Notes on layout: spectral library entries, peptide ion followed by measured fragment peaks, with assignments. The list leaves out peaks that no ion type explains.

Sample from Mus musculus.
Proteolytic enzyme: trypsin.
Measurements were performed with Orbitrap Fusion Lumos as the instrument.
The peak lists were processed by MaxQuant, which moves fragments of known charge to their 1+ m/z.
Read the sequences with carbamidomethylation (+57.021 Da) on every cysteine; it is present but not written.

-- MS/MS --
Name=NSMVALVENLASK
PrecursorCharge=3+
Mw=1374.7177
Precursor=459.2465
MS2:
129.102 [63] y1-18
147.112 [42] y1
174.087 [35] a2
201.122 [25] y4-17^2+
202.081 [51] b2
219.079 [24] internal-SM
228.133 [38] internal-NL
229.117 [57] internal-VE
234.144 [145] y2
244.092 [45] internal-EN
305.127 [40] a3
305.181 [219] y3
333.122 [141] b3
418.265 [106] y4
432.190 [181] b4
475.231 [24] a5
485.215 [83] b5-18
486.199 [95] b5-17
503.227 [327] b5
532.308 [370] y5
598.300 [95] b6-18
599.285 [145] b6-17
616.317 [463] b6
643.339 [173] y6-18
644.326 [88] y6-17
661.349 [999] y6
760.418 [538] y7
873.501 [78] y8
944.537 [69] y9
Est. probability: 0.99

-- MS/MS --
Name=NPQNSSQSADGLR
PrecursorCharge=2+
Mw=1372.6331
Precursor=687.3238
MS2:
175.118 [33] y1
340.160 [80] b3
345.224 [211] y3
460.251 [63] y4
531.287 [44] y5
573.261 [53] y11-17^2+
618.321 [308] y6
678.320 [170] precursor-18^2+
678.812 [252] precursor-17^2+
746.383 [62] y7
833.411 [146] y8
920.443 [413] y9
1034.492 [620] y10
1162.542 [191] y11
1259.594 [999] y12
Est. probability: 0.99